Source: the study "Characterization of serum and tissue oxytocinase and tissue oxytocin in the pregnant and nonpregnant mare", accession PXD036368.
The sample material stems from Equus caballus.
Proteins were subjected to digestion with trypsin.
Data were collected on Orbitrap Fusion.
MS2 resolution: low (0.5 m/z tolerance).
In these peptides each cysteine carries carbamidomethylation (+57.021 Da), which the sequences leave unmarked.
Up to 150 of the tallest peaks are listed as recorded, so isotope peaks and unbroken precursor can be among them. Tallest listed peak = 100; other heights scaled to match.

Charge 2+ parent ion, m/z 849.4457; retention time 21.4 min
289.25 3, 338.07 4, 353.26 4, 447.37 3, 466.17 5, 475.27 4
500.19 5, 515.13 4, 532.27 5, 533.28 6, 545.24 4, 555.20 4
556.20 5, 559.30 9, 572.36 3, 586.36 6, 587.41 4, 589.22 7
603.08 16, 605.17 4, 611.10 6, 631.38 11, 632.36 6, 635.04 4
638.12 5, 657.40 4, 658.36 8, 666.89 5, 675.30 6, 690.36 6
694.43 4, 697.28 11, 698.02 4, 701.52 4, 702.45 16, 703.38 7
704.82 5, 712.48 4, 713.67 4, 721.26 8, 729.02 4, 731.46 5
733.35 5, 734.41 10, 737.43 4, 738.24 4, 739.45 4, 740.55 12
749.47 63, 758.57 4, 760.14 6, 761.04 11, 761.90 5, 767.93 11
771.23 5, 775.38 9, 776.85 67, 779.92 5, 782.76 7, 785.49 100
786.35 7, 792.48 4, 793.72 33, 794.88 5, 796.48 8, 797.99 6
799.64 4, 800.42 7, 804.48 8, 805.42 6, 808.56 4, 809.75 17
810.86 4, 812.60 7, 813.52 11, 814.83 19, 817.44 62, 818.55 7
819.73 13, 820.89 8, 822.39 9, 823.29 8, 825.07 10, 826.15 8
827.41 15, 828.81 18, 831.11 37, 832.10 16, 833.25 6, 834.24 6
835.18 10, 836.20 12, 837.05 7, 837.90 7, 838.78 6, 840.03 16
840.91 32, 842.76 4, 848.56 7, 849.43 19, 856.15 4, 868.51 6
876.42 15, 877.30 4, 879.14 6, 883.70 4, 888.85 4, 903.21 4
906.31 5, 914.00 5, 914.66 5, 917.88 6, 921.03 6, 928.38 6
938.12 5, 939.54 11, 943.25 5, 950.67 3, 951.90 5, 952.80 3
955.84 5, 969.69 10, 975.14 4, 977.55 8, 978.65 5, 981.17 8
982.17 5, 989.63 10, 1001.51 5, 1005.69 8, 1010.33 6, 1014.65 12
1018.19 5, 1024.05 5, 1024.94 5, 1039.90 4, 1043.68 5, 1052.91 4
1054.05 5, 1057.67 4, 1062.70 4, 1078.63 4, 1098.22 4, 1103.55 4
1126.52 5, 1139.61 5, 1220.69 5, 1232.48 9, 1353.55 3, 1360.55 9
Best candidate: TVHQENLTTDLTAVR (secure, 99%)
Mods: none; Theoretical neutral mass: 1696.8744 Da; Precursor mass error: +1.4 ppm; Bonds covered: 8 of 14; Protein match: MYB binding protein 1a (MYBBP1A, A0A9L0STM6); Neutral mass: 1696.877 Da; Stretches of unproven order: T1-V2, T9-D10, L11-R15
Labelled peaks: 466.17 is b_4; 559.30 is y_5; 740.55 is y_13-H2O^2+; 749.47 is y_13^2+; 775.38 is y_7; 804.48 is b_7-H2O; 822.39 is b_7; 840.91 is precursor-H2O^2+; 876.42 is y_8; 877.30 is y_8 M+1; 989.63 is y_9; 1103.55 is y_10; 1139.61 is b_10; 1232.48 is y_11; 1360.55 is y_12